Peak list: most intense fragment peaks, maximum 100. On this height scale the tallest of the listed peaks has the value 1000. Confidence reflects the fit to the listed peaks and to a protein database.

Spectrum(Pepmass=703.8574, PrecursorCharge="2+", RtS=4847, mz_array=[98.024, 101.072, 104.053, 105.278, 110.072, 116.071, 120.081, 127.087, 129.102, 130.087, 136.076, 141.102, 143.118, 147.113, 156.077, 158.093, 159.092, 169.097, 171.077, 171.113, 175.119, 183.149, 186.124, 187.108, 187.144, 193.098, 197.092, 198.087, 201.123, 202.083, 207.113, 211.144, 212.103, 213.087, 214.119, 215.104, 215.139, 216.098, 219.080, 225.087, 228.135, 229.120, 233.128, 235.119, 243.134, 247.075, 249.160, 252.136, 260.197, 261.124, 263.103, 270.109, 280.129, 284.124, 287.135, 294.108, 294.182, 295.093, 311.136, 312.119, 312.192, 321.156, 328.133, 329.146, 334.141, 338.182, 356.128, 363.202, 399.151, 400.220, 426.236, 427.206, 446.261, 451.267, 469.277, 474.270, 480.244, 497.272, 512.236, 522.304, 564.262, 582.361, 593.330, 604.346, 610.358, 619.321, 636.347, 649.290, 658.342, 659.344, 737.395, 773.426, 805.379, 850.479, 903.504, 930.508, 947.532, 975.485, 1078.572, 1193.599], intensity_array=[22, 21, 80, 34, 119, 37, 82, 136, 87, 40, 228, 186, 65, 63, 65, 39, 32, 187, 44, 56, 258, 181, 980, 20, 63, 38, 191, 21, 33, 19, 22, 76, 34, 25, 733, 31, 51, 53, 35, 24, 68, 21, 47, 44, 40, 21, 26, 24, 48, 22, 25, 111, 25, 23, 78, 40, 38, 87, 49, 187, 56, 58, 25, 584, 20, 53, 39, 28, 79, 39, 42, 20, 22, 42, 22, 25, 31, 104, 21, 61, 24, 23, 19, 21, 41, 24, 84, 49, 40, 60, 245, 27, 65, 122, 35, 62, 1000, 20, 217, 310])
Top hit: NVDMPITNALYR 0.99
PTMs: none | Calculated mass: 1405.7024 Da | Precursor mass error: -1.5 ppm | Share of listed intensity explained: 70% | Cleavages seen: 10 of 11 | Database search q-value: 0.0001 | Organism: Staphylococcus aureus | Precursor neutral mass: 1405.700 Da | Order not shown by the fragments: N1-V2
Assignments: 104.053: imm. M, 136.076: imm. Y, 158.093: y1-NH3, 175.119: y1, 183.149: int. PI-CO, 186.124: a2, 187.108: int. VD-CO, 187.144: int. IT-CO, 197.092: b2-NH3, 198.087: int. TN-H2O, 211.144: int. PI, 214.119: b2, 215.104: int. VD, 215.139: int. IT, 216.098: int. TN, 219.080: int. DM-CO, 247.075: int. DM, 287.135: int. TNA, 294.182: int. PIT-H2O, 311.136: b3-H2O, 312.119: b3-NH3, 312.192: int. PIT, 321.156: y2-NH3, 329.146: b3, 338.182: y2, 400.220: int. ITNA, 426.236: int. PITN, 451.267: y3, 474.270: y8++, 497.272: int. PITNA, 522.304: y4, 610.358: int. PITNAL, 619.321: y5-NH3, 636.347: y5, 737.395: y6, 850.479: y7, 930.508: y8-NH3, 947.532: y8, 1078.572: y9, 1193.599: y10

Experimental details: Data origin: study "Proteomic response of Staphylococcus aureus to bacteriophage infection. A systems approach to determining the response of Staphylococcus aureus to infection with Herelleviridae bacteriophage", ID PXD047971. Sample origin: Staphylococcus aureus. Cleavage enzyme: trypsin. Acquisition instrument: Q Exactive HF.